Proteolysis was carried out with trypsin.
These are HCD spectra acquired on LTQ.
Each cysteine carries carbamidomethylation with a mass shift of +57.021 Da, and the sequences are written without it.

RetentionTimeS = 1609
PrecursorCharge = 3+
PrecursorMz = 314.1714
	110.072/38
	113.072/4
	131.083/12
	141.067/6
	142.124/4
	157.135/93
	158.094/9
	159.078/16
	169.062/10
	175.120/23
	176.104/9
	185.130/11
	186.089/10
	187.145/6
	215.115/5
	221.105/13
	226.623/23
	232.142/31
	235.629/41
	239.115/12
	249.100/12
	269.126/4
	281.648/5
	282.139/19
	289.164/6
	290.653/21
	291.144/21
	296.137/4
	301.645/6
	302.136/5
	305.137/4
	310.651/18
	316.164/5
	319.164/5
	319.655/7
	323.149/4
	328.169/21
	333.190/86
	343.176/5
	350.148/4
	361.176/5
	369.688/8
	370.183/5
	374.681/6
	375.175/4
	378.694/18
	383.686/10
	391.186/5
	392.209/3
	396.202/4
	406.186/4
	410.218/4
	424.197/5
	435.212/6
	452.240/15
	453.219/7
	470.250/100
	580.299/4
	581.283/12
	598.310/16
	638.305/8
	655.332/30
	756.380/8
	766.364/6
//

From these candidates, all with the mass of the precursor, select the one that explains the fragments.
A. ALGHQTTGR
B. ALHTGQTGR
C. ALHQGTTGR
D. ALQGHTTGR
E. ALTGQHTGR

E, sequence ALTGQHTGR.

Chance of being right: 99%
Assignments:
470.250  y4
157.135  a2
333.190  y3
235.629  y4 2+
110.072  imm(H)
232.142  y2
655.332  y6
175.120  y1
226.623  y4-H2O 2+
290.653  y5-H2O 2+
291.144  y5-NH3 2+
328.169  y6 2+
378.694  y7 2+
159.078  int(TG)
598.310  y5
452.240  y4-H2O
221.105  int(HT-H2O)
581.283  y5-NH3
131.083  int(TG-CO)
239.115  int(HT)
185.130  b2
186.089  int(GQ)
158.094  y1-NH3
756.380  y7
369.688  y7-H2O 2+
638.305  y6-NH3
319.655  y6-NH3 2+
453.219  y4-NH3
141.067  int(TG-H2O)
370.183  y7-NH3 2+
424.197  int(TGQH)
316.164  y3-NH3
319.164  y6-H2O 2+
215.115  y2-NH3
580.299  y5-H2O
323.149  int(GQH)
296.137  int(HTG)